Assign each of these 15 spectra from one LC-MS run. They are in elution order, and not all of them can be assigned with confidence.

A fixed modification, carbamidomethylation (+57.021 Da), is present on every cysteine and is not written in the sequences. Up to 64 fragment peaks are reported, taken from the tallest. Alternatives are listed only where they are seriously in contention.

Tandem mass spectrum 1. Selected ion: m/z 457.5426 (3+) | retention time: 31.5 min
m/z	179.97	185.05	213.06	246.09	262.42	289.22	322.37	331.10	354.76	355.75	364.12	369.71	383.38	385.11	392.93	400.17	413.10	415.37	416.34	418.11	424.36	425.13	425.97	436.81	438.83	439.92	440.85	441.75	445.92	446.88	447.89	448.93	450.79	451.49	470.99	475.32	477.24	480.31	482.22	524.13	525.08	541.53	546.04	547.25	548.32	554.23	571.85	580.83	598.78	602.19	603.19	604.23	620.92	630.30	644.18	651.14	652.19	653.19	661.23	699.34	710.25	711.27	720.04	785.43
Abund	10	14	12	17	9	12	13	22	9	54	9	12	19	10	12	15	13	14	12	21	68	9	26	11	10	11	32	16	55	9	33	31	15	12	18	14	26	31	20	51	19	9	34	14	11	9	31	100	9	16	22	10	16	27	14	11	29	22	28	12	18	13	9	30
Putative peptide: HGESLWNQ(deam)ENR
Chance of being right: 0.50
Runners-up: HGESLWN(deam)QENR (0.50)
Too few site-determining ions to place the modification firmly.
Precursor neutral mass: 1369.606 Da
Peaks accounted for (top candidate): 289.22: y2, 418.11: y3, 661.23: y5, 331.10: y5^2, 424.36: y6^2, 710.25: b6, 355.75: b6^2, 477.24: b8^2, 598.78: b10^2, 400.17: y3-H2O, 524.13: b5 or y8^2

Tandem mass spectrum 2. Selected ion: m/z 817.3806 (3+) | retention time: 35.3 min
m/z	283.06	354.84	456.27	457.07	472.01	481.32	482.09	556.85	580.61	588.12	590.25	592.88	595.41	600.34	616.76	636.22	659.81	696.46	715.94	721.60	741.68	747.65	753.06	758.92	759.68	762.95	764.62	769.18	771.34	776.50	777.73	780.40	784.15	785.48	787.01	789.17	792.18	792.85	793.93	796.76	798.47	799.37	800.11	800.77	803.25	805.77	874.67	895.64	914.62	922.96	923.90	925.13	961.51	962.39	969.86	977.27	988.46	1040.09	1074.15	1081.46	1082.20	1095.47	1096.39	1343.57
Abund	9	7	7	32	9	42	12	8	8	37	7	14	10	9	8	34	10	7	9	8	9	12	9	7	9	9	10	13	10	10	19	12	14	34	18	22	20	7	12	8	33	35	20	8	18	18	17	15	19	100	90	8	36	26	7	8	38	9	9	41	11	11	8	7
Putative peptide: QCGQMPATATTAAAQPPTAHGPER at M+1
Chance of being right: 0.45
Runners-up: Q(deam)CGQMPATATTAAAQPPTAHGPER (0.30); QCGQ(deam)MPATATTAAAQPPTAHGPER (0.10)
Precursor neutral mass: 2449.120 Da (M+1 peak)
Peaks accounted for (top candidate): 595.41: y5, 961.51: y9, 481.32: y9^2, 616.76: y12^2, 753.06: y15^2, 874.67: y18^2, 922.96: y19^2, 988.46: y20^2, 1081.46: y22^2, 456.27: b4-H2O, 457.07: b4-NH3, 588.12: b5-NH3, 636.22: b13-H2O^2, 1343.57: b14-NH3, 962.39: y9 isotope

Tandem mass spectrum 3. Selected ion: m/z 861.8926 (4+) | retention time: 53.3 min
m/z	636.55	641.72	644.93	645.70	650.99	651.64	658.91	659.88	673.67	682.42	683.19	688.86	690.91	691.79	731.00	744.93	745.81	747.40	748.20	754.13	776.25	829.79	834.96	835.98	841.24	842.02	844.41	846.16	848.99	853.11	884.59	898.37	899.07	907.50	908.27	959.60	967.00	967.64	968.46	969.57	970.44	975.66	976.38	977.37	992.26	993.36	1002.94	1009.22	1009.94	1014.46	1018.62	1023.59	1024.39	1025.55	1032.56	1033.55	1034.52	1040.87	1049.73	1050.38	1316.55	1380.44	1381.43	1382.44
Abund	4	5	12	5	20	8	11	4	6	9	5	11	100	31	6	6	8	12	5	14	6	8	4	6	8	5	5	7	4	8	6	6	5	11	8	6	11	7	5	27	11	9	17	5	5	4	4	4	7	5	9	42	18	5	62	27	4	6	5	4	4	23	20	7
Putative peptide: ESEKENYLSEHCPPLHIPGSM(ox)SEVQELCK at M+1
Chance of being right: 0.80
Runners-up: ESEKEN(deam)YLSEHCPPLHIP(ox)GSMSEVQELCK (0.05)
Precursor neutral mass: 3443.541 Da (M+1 peak)
Peaks accounted for (top candidate): 1380.44: y12, 690.91: y12^2, 747.40: y13^2, 969.57: y17^2, 1049.73: y18^2, 754.13: b12^2, 907.50: b15^2, 650.99: b16^3, 1032.56: b17^2, 688.86: b17^3, 967.00: b16-H2O^2, 1023.59: b17-H2O^2, 976.38: b8-NH3 or b16^2, 1381.43: y12 isotope

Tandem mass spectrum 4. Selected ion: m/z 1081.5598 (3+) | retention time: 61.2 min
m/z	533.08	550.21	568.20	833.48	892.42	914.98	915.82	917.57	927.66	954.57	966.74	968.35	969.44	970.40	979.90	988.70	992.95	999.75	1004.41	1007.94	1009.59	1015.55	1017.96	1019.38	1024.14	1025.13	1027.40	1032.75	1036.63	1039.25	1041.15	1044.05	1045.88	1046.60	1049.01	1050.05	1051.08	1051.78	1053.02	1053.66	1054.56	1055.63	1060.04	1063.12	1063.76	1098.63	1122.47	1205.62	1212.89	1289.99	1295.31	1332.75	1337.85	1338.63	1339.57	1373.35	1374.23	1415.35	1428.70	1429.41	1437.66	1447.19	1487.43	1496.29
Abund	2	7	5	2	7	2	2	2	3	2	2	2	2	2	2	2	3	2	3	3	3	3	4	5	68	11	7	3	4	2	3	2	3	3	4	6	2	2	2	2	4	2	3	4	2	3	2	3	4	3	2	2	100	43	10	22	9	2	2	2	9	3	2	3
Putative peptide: no confident match
Precursor neutral mass: 3241.658 Da

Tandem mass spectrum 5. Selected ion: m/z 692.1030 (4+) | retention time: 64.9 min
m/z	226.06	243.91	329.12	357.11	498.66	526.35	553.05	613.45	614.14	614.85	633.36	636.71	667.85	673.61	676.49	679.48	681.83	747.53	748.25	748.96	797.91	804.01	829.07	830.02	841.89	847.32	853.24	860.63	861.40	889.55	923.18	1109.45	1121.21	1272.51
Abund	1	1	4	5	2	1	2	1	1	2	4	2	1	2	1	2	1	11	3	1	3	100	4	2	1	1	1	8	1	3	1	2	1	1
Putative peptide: VSGLPAPDVSWYLN(deam)GRPVQSDELHK
Chance of being right: 0.85
Runners-up: -
Mass error: +0.3 ppm | Share of listed intensity explained: 80% | Precursor neutral mass: 2764.383 Da
Peaks accounted for: 633.36: y11^2, 747.53: y13^2, 829.07: y14^2, 804.01: y21^3, 860.63: y23^3, 889.55: y24^3, 357.11: b4, 1109.45: b11, 1272.51: b12, 329.12: a4

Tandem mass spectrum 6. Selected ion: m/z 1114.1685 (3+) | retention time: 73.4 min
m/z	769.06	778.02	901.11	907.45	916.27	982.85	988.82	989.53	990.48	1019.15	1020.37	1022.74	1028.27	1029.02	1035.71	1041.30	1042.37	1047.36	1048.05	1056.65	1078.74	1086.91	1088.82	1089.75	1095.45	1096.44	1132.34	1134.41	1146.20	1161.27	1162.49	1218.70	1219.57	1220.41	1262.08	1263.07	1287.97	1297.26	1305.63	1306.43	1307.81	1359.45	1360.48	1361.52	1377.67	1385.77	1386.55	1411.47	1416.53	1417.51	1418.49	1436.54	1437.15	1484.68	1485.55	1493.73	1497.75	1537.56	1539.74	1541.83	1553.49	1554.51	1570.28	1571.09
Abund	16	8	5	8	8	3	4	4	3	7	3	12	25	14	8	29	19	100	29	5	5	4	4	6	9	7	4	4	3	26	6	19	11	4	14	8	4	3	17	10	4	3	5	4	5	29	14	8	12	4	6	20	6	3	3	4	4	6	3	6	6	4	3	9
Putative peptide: SLGPNTCSSN(deam)GSSLYFIHGPNLYCYSSIDK at M+1
Chance of being right: 0.90
Runners-up: -
Share of listed intensity explained: 46% | Precursor neutral mass: 3339.484 Da (M+1 peak)
Peaks accounted for: 1035.71: y8, 1416.53: y12, 907.45: y15^2, 1161.27: y20^2, 1218.70: y21^2, 1262.08: y22^2, 1385.77: y24^2, 1436.54: y25^2, 1541.83: y27^2, 1028.27: y27^3, 1570.28: y28^2, 1047.36: y28^3, 1539.74: b28^2, 1305.63: y23^2 or b24-H2O^2, 1417.51: y12 isotope

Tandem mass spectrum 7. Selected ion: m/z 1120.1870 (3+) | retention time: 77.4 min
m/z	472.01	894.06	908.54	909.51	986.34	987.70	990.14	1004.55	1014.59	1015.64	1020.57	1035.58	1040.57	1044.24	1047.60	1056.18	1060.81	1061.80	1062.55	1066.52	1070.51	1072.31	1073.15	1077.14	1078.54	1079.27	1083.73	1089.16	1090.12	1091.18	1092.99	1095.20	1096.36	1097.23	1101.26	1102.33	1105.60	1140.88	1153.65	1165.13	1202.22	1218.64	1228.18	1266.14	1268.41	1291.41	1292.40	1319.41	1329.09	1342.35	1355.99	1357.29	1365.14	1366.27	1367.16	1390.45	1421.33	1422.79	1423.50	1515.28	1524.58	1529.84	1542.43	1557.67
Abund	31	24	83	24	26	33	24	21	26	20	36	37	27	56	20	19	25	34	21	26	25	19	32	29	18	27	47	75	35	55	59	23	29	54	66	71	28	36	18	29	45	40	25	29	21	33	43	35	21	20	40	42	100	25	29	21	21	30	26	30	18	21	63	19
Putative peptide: VSLTDIPTEDEALGTPEAGAATPMDWQEQER at M+1
Chance of being right: 0.90
Runners-up: -
Share of listed intensity explained: 26% | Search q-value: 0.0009 | Precursor neutral mass: 3357.539 Da (M+1 peak)
Peaks accounted for: 990.14: y7, 1218.64: y9, 1319.41: y10, 1390.45: y11, 908.54: y16^2, 987.70: y18^2, 1044.24: y19^2, 1079.27: y20^2, 1266.14: y23^2, 1365.14: y25^2, 1421.33: y26^2, 1529.84: y28^2, 1423.50: b14-H2O, 1524.58: b15-H2O, 1070.51: b22^2 or y20-H2O^2

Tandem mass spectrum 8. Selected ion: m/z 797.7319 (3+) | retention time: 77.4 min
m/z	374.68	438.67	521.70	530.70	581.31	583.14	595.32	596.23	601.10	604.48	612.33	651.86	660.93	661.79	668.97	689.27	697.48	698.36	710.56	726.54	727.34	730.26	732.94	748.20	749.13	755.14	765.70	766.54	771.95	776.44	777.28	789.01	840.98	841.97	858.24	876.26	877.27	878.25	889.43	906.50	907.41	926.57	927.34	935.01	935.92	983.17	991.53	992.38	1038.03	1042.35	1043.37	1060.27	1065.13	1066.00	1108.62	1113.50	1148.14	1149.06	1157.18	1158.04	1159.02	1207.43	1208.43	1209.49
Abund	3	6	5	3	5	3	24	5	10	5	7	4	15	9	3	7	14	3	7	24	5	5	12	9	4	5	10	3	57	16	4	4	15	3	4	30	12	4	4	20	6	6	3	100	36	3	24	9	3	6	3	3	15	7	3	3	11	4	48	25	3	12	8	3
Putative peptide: no confident match
Precursor neutral mass: 2390.174 Da

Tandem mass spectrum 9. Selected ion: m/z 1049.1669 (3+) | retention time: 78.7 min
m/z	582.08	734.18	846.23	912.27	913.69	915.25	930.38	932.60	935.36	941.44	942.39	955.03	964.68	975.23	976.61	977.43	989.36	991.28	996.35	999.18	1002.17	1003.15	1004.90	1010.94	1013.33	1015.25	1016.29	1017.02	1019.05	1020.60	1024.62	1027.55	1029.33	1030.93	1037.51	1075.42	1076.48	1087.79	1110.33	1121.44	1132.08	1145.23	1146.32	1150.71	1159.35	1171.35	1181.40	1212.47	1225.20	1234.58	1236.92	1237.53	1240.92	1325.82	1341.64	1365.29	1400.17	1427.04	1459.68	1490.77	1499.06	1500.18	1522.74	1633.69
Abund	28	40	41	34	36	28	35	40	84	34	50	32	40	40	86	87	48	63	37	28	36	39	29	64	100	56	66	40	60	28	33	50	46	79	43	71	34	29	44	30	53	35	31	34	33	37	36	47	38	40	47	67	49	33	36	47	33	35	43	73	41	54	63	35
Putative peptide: SSPSLSILAGGQCN(deam)ESVGYYVEPCIIESK
Chance of being right: 0.30
Runners-up: SSPSLSILAGGQCNESVGYYVEPCIIESK at M+1 (0.25)
Deamidation and a 13C precursor both add about 1 Da.
Precursor neutral mass: 3144.479 Da
Peaks accounted for (top candidate): 846.23: y7, 1024.62: y17^2, 1181.40: y21^2, 955.03: b19^2, 1150.71: b22^2, 1500.18: b28^2, 1237.53: y10 or y22^2

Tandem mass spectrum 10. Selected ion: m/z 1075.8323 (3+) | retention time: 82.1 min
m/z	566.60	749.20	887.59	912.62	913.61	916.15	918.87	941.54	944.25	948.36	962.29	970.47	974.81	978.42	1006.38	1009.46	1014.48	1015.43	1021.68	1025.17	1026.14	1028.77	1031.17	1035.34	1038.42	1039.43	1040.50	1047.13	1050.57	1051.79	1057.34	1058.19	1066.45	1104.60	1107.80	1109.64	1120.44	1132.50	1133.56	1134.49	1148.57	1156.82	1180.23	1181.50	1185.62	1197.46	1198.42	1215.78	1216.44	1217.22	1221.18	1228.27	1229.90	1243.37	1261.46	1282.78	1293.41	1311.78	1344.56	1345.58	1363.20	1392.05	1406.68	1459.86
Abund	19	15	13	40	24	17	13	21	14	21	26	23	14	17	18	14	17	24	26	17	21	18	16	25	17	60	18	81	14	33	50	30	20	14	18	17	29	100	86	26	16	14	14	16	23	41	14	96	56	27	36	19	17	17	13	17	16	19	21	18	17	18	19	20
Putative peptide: SQNINEGQNVLFSCEVSGEPSPEIEWFK at M+1
Chance of being right: 0.70
Runners-up: -
Precursor neutral mass: 3224.475 Da (M+1 peak)
Peaks accounted for: 948.36: y7, 1035.34: y8, 1132.50: y9, 1261.46: y10, 1014.48: y17^2, 1120.44: y19^2, 1392.05: y24^2, 1197.46: b11, 1344.56: b12, 1047.13: b19^2, 1133.56: y9 isotope, 1198.42: b11 isotope, 1345.58: b12 isotope

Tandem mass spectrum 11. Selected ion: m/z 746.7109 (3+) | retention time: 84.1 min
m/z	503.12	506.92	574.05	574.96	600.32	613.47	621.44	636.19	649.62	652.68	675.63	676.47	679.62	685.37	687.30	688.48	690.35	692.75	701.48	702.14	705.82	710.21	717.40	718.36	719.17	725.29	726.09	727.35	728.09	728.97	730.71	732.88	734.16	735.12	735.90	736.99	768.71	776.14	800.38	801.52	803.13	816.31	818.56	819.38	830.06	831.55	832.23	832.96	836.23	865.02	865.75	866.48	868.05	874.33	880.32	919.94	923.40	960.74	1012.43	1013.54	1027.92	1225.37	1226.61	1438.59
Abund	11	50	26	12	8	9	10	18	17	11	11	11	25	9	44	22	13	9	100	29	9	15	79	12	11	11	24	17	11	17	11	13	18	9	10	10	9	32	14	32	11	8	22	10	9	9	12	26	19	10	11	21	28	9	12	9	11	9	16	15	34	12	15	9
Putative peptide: VFFIESICNDPDIIAENIK at M+1
Chance of being right: 0.90
Runners-up: -
Share of listed intensity explained: 42% | Precursor neutral mass: 2237.111 Da (M+1 peak)
Peaks accounted for: 503.12: y4, 574.05: y5, 687.30: y6, 800.38: y7, 1012.43: y9, 506.92: y9^2, 621.44: y11^2, 701.48: y12^2, 801.52: y14^2, 865.75: y15^2, 636.19: b5, 836.23: b7, 1225.37: b10, 613.47: b10^2, 776.14: b13^2, 832.23: b14^2, 868.05: b15^2, 923.40: b16-H2O^2, 574.96: y5 isotope, 688.48: y6 isotope

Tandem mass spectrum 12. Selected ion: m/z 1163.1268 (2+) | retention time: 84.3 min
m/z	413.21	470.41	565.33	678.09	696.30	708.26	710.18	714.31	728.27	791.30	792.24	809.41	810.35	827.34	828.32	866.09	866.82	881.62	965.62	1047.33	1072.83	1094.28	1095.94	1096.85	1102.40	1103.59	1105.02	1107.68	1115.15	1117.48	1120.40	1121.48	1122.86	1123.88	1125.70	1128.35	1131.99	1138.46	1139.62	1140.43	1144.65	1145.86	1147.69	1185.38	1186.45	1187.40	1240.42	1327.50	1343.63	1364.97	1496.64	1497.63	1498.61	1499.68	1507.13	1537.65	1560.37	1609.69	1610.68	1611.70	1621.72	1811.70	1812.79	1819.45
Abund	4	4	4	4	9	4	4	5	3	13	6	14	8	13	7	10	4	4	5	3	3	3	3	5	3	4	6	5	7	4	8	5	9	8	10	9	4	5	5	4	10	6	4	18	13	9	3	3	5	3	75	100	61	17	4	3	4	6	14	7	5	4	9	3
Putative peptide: no confident match
Precursor neutral mass: 2324.239 Da

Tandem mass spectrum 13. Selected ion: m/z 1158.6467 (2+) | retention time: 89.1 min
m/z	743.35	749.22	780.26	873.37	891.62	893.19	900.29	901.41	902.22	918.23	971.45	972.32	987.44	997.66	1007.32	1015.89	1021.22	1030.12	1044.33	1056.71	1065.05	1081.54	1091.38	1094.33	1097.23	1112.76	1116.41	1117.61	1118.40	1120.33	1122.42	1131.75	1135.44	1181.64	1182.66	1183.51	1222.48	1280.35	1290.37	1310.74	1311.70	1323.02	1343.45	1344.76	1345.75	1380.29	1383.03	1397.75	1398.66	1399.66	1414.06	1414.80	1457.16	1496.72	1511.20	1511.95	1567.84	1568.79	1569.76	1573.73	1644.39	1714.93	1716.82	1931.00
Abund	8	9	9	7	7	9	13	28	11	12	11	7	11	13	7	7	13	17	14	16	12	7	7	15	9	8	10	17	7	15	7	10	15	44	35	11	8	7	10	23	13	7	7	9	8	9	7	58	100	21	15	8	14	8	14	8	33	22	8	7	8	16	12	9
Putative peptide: VSAQN(deam)TFGISEPLEVASIVIIK
Chance of being right: 0.55
Runners-up: VSAQNTFGISEPLEVASIVIIK at M+1 (0.25); VSAQ(deam)NTFGISEPLEVASIVIIK (0.05)
Precursor neutral mass: 2315.279 Da
Peaks accounted for (top candidate): 743.35: y7, 971.45: y9, 1181.64: y11, 1310.74: y12, 1397.75: y13, 1567.84: y15, 1714.93: y16, 1931.00: y18, 1030.12: y19^2, 749.22: b7, 1135.44: b11, 1573.73: b15, 1056.71: y20-H2O^2, 901.41: b9-H2O, 902.22: b9-H2O isotope, 972.32: y9 isotope, 1182.66: y11 isotope, 1311.70: y12 isotope, 1568.79: y15 isotope

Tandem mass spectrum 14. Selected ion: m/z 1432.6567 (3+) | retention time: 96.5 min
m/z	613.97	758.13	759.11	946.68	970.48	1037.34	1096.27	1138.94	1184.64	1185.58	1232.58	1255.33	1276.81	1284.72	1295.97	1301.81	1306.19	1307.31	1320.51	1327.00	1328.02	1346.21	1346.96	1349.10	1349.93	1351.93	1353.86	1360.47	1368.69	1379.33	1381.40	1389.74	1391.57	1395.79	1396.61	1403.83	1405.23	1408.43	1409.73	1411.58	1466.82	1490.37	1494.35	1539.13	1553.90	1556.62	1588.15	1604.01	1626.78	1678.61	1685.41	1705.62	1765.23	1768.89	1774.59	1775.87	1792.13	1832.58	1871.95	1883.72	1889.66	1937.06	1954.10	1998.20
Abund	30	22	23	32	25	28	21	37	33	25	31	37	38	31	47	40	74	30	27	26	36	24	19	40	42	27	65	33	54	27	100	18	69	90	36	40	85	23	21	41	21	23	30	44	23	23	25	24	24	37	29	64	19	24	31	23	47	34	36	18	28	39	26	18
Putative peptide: EMQEN(deam)DASMQN(deam)VVFDYLHATAFQGTPLAQAVEGPSENVR
Chance of being right: 0.15
Runners-up: EMQ(deam)ENDASMQN(deam)VVFDYLHATAFQGTPLAQAVEGPSENVR (0.10); EMQEN(deam)DASMQ(deam)NVVFDYLHATAFQGTPLAQAVEGPSENVR (0.10); EMQ(deam)ENDASMQNVVFDYLHATAFQGTPLAQAVEGPSENVR at M+1 (0.05)
Precursor neutral mass: 4294.948 Da
Peaks accounted for (top candidate): 758.13: y7, 1466.82: y14, 1409.73: y26^2, 1832.58: y34^2, 1346.21: y37^3, 1389.74: y38^3, 1037.34: b9, 1379.33: b12, 1556.62: b28^2, 1705.62: b31^2

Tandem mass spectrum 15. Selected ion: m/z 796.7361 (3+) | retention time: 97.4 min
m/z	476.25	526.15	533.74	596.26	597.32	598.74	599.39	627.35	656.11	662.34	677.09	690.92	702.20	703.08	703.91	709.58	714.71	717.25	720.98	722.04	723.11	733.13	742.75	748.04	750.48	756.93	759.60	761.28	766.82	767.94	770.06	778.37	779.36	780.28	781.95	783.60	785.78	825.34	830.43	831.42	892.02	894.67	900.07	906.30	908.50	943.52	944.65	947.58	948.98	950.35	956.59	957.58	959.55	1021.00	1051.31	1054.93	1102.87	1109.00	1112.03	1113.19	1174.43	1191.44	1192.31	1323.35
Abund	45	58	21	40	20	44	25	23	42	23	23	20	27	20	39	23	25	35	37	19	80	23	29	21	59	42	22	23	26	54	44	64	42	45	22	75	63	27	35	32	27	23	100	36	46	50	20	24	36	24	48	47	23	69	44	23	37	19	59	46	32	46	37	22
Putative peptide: ELDLSNNCMGGPGVLQLLESLK at M+1
Chance of being right: 0.90
Runners-up: -
Share of listed intensity explained: 31% | Precursor neutral mass: 2387.186 Da (M+1 peak)
Peaks accounted for: 476.25: y4, 702.20: y6, 830.43: y7, 943.52: y8, 598.74: y11^2, 627.35: y12^2, 656.11: y13^2, 1191.44: b11, 596.26: b11^2, 723.11: b14^2, 900.07: b17^2, 956.59: b18^2, 1021.00: b19^2, 947.58: b18-H2O^2, 944.65: y8 isotope, 1192.31: b11 isotope

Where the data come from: Protease for the digest: trypsin. Ions fragmented via CID. Fragments were measured at unit resolution, so match them within 0.5 m/z.